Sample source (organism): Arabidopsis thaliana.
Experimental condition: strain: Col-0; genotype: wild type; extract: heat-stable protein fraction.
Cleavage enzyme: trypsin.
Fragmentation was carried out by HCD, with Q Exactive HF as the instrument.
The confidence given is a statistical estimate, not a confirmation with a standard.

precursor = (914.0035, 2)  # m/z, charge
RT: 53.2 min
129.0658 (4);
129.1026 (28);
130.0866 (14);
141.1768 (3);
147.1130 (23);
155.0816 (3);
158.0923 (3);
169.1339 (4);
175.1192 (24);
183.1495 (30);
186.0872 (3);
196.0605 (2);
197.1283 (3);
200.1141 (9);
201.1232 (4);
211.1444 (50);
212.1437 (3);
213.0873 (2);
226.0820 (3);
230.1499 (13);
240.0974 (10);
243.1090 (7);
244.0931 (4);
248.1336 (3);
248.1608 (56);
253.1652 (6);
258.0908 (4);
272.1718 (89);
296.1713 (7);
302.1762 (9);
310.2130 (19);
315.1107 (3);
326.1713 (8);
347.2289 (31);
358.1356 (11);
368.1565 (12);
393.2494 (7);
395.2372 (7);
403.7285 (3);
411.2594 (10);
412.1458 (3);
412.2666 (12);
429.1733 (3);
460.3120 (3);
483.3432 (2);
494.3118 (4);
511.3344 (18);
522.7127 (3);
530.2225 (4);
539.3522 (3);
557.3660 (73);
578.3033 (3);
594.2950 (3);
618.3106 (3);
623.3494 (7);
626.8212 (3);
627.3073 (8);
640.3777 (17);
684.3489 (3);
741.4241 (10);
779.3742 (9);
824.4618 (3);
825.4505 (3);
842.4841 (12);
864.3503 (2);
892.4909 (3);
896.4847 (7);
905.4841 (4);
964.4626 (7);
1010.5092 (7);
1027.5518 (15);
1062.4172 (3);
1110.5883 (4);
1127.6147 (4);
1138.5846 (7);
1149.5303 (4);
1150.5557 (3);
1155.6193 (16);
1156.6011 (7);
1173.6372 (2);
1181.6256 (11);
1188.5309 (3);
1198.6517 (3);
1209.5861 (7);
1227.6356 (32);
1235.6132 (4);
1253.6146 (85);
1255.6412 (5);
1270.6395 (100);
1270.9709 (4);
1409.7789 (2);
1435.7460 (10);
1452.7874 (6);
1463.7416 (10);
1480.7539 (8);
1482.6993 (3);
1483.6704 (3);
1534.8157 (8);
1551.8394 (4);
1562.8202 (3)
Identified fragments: {"147.11": "y1 +K", "248.16": "y2 +T", "347.23": "y3 +V", "460.31": "y4 +L", "557.37": "y5 +P", "200.11": "b1 +[Carbamyl]-R", "412.27": "b3 +LV", "511.33": "b4 +V", "640.38": "b5 +E", "741.42": "b6 +T", "1027.55": "b9 +TAN", "1155.62": "b10 +Q", "578.30": "b10++", "1270.64": "b11 +D", "684.35": "b12++ +P", "129.10": "y1-H2O", "130.09": "y1-NH3", "230.15": "y2-H2O", "539.35": "y5-H2O", "296.17": "b2-NH3", "395.24": "b3-NH3", "494.31": "b4-NH3", "623.35": "b5-NH3", "824.46": "b7-H2O", "825.45": "b7-NH3", "896.48": "b8-NH3", "1138.58": "b10-NH3", "1253.61": "b11-NH3", "626.82": "b11-H2O++", "627.31": "b11-NH3++", "1463.74": "b13-NH3", "1562.82": "b14-NH3", "483.34": "a4", "1127.61": "a10", "905.48": "precursor-NH3++", "158.09": "AN-CO internal", "183.15": "PL-CO internal", "186.09": "AN internal", "201.12": "VT internal", "211.14": "PL internal", "213.09": "DP internal", "243.11": "NQ internal", "244.09": "QD internal", "310.21": "PLV internal", "326.17": "DPL internal", "358.14": "NQD internal", "411.26": "PLVT internal", "429.17": "ANQD internal"}
Sequence: [Carbamyl]-RLVVETTANQDPLVTK, 0.80